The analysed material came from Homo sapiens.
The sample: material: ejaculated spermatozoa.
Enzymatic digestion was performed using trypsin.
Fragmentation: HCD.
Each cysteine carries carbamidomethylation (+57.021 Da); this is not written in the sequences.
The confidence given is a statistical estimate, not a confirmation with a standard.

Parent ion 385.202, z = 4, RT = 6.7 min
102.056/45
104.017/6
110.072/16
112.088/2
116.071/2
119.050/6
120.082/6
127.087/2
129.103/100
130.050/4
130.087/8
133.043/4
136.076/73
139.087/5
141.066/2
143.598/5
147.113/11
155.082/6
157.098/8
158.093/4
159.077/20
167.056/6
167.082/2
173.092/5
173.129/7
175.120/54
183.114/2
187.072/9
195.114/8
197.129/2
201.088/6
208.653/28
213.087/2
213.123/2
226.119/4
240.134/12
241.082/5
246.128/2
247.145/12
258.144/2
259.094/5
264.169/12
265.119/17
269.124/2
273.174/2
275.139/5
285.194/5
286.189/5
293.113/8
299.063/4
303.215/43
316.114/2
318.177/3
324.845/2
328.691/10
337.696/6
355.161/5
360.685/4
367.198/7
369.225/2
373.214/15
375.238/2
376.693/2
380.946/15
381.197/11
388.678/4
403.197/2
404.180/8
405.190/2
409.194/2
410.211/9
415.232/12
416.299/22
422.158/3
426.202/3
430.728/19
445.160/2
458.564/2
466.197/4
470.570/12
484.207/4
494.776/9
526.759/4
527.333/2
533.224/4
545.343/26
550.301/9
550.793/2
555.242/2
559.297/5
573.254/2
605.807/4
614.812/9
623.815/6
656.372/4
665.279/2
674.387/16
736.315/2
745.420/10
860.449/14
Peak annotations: [(136.076, "imm. Y"), (175.120, "y1+"), (102.056, "imm. E"), (303.215, "y2+"), (208.653, "y3++"), (545.343, "y4+"), (416.299, "y3+"), (159.077, "internal-DA-CO"), (430.728, "y7++"), (265.119, "internal-YE-CO"), (674.387, "y5+"), (373.214, "y6++"), (380.946, "precursor-NH3++++"), (860.449, "y7+"), (240.134, "internal-EK-H2O"), (264.169, "a2+"), (470.570, "y11+++"), (381.197, "precursor-NH3++++ 13C"), (745.420, "y6+"), (328.691, "y5-H2O++"), (187.072, "internal-DA"), (494.776, "y8++"), (614.812, "y10-H2O++"), (293.113, "internal-YE"), (404.180, "b3-NH3+"), (337.696, "y5++"), (623.815, "y10++"), (201.088, "internal-AE"), (143.598, "y2-NH3++"), (275.139, "b2-NH3+"), (286.189, "y2-NH3+"), (241.082, "internal-EE-H2O"), (559.297, "y9++"), (173.092, "internal-AE-CO"), (259.094, "internal-EE"), (656.372, "y5-H2O+"), (158.093, "y1-NH3+"), (388.678, "b6-NH3++"), (533.224, "b4-NH3+"), (422.158, "internal-YEE"), (112.088, "imm. R-NH3"), (258.144, "internal-EK"), (403.197, "b3-H2O+"), (273.174, "y4++"), (445.160, "internal-DAEE"), (527.333, "y4-H2O+"), (316.114, "internal-DAE")]
ID: KYEEKDAEEIKR
Assignment confidence: high, 99%
Mods: none
Formula: C66H108N18O24
Calculated monoisotopic mass: 1536.7784 Da
From protein: Cilia- and flagella- associated protein 210 (CFAP210, Q0VFZ6)
Residues: 234-245
Observed mass: 1536.779 Da
Order taken from the database: none